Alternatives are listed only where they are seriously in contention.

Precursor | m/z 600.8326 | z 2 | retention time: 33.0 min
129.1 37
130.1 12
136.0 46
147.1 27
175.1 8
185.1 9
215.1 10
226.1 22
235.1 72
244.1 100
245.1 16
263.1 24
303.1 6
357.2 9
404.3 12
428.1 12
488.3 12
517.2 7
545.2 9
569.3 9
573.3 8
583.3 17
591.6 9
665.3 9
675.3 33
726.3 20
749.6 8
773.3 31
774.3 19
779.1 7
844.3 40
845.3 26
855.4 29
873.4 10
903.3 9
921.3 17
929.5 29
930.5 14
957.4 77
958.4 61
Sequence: (ac)-ASTSRIDALPK
How sure: confident
Mods: acetylation on the N-terminus
Formula: C51H89N15O18
Calculated mass: 1199.6510 Da
Intensity explained: 50%
Bond coverage: 5 of 10
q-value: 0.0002
Organism: Xenopus laevis
Precursor neutral mass: 1199.651 Da
Order not fixed by the main ion series: A1-R5, I6-D7
Assignments:
y2: 244.1
b9: 957.4
b8: 844.3
y1-H2O: 129.1
b7: 773.3
a9: 929.5
y1: 147.1
b8 iso1: 845.3
y5-H2O²⁺: 263.1
y2-H2O: 226.1
b7 iso1: 774.3
p-H2O²⁺: 591.6
b5: 545.2
y3: 357.2
a5: 517.2

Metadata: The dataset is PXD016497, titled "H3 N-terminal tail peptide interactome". The sample derives from Xenopus laevis. Experimental condition: material: egg extract; extract: biotinylated H3.3 N-terminal tail peptide pull-down, streptavidin beads. The protease used was trypsin. Instrument used: Orbitrap Fusion. Fragmentation used: HCD. Fragment tolerance: 0.5 m/z.